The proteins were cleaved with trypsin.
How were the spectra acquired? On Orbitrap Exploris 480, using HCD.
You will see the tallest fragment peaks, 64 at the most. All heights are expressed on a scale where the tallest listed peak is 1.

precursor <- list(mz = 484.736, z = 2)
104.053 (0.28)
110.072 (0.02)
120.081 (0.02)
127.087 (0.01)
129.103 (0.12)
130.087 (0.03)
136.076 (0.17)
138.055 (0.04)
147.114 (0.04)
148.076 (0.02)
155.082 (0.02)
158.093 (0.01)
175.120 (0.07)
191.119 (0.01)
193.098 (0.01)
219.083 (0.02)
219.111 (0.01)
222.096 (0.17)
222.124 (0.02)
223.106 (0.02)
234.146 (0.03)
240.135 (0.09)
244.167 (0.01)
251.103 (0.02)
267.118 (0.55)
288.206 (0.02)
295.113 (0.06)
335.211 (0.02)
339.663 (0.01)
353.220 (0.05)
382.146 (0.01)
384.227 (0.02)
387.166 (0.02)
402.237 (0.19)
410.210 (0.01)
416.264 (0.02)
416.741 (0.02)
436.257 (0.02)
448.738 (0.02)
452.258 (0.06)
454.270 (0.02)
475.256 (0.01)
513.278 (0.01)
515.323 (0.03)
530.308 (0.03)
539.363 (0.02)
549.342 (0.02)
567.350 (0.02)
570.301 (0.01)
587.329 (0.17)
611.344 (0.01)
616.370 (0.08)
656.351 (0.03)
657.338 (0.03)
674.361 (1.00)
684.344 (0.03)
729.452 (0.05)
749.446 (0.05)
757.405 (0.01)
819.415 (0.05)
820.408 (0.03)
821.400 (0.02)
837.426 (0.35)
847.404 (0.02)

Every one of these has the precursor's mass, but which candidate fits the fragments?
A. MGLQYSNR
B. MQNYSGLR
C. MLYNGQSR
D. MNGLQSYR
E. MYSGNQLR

Answer: E, MYSGNQLR. For the b and y ions, the match counts are 2 for A, 3 for B, 2 for C, 2 for D and 9 for E.

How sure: 99%
Fragment assignments: 175.120 (y(1)), 288.206 (y(2)), 416.264 (y(3)), 530.308 (y(4)), 587.329 (y(5)), 674.361 (y(6)), 837.426 (y(7)), 295.113 (b(2)), 382.146 (b(3)), 158.093 (y(1)-NH3), 513.278 (y(4)-NH3), 570.301 (y(5)-NH3), 656.351 (y(6)-H2O), 657.338 (y(6)-NH3), 819.415 (y(7)-H2O), 410.210 (y(7)-H2O++), 267.118 (a(2)), 251.103 (int YS), 387.166 (int SGNQ), 104.053 (immonium M), 136.076 (immonium Y)